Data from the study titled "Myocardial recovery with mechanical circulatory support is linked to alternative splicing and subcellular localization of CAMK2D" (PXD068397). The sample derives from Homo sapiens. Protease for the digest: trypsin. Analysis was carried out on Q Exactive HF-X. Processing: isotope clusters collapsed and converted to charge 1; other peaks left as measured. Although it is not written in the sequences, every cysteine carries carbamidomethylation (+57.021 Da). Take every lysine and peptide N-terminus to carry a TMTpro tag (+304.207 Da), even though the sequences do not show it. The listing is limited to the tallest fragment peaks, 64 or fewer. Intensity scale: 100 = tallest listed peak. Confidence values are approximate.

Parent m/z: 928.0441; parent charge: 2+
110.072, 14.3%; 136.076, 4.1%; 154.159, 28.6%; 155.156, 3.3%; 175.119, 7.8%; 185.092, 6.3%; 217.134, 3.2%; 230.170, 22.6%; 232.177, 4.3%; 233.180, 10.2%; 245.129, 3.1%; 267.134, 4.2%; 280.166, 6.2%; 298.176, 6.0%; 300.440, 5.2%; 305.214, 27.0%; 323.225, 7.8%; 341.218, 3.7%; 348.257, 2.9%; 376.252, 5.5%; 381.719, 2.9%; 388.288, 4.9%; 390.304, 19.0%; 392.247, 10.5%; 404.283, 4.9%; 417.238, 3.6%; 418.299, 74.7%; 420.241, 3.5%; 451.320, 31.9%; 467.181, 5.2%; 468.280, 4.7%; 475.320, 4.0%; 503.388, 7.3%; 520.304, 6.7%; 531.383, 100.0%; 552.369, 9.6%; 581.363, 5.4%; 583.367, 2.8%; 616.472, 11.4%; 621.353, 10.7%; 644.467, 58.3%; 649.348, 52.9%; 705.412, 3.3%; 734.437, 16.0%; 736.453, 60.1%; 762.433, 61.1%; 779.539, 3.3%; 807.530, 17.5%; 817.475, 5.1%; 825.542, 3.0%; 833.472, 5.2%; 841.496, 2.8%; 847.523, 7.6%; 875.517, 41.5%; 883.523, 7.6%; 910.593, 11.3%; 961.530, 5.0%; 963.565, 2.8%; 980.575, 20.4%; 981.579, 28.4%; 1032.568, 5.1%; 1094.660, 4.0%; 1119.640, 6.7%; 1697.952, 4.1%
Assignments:
- 451.320: y1
- 552.369: y2
- 736.453: y4
- 883.523: y5
- 980.575: y6
- 392.247: b1
- 520.304: b2
- 649.348: b3
- 762.433: b4
- 875.517: b5
- 1119.640: b7
- 621.353: a3
- 734.437: a4
- 847.523: a5
- 305.214: cleaved tag
Rank 1: SQEIIPFPSTK
Reliability: 0.99
Mods: only the fixed ones
Molecular formula: C73[13C]14H141N15[15N]4O24
Calculated mass: 1854.0748 Da
Mass error: -0.6 ppm
Share of listed intensity explained: 40%
Bonds covered: 9 of 10
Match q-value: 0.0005
Protein match: Tyrosyl-DNA phosphodiesterase 2 (TDP2, O95551)
Protein positions: 193-203
Species: Homo sapiens
Neutral mass: 1854.074 Da
Residues whose order the peaks leave open: P8-S9